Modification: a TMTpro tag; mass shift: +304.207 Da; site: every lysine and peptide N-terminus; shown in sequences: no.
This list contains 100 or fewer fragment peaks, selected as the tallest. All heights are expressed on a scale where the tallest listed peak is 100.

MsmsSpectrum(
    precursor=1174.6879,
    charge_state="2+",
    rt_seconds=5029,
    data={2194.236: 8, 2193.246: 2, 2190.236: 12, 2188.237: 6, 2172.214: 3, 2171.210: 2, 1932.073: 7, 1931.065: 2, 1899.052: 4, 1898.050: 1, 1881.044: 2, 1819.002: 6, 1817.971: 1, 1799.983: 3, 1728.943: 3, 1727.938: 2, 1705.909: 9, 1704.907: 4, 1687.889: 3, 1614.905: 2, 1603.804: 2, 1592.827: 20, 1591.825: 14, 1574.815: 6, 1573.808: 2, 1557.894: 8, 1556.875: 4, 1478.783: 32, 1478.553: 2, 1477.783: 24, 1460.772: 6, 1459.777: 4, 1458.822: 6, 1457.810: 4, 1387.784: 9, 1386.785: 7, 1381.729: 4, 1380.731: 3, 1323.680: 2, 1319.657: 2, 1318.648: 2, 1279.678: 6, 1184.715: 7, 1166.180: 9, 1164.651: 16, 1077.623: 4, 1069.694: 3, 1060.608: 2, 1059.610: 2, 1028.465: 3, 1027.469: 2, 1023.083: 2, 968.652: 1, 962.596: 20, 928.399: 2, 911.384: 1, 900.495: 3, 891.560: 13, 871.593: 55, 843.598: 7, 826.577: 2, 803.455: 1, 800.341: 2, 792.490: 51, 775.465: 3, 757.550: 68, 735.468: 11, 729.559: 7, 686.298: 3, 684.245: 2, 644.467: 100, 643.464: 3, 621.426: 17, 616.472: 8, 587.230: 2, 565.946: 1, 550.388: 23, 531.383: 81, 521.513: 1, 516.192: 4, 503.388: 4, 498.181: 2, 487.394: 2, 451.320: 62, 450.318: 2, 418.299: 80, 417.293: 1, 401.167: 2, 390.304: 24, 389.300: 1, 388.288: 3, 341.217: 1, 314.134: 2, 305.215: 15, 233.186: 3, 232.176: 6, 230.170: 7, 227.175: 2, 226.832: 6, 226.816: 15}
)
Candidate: ILLINPTDSDAVGNAVK
Confidence in the match: firm
Calculated mass: 2347.3608 Da
Explained intensity: 84%
Bond coverage: 16 of 16
Measured neutral mass: 2347.361 Da
Residues the ladder does not order: none
Assignments:
mz,ion
644.467,b3
531.383,b2
418.299,b1
757.550,b4
451.320,y1
871.593,b5
792.490,y5
1478.783,y12 isotope
1477.783,y12
390.304,a1
550.388,y2
1592.827,y13 isotope
962.596,y7
621.426,y3
1164.651,y9
305.215,cleaved tag
1591.825,y13
891.560,y6
735.468,y4
1387.784,b10 isotope
1166.180,prec-NH3^2
616.472,a3
729.559,a4
1184.715,b8
1386.785,b10
843.598,a5
1458.822,b11 isotope
1279.678,y10
1460.772,y12-H2O isotope
516.192,internal PTDSD
1556.875,b12
1459.777,y12-H2O
1381.729,y11 isotope
1077.623,y8
503.388,a2
1457.810,b11
1704.907,y14
1799.983,y15-H2O
775.465,y5-NH3
900.495,y15-H2O^2
1380.731,y11
1069.694,b7
1687.889,y14-NH3
1728.943,b14 isotope
314.134,internal PTD
1931.065,y16
1060.608,y8-H2O isotope
587.230,internal PTDSDA
401.167,internal PTDS
227.175,internal LL
1573.808,y13-H2O
1727.938,b14
1881.044,b16-NH3
1059.610,y8-H2O
1898.050,b16
341.217,internal LIN
968.652,b6

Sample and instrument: The proteins were cleaved with trypsin. Instrument = Orbitrap Fusion Lumos.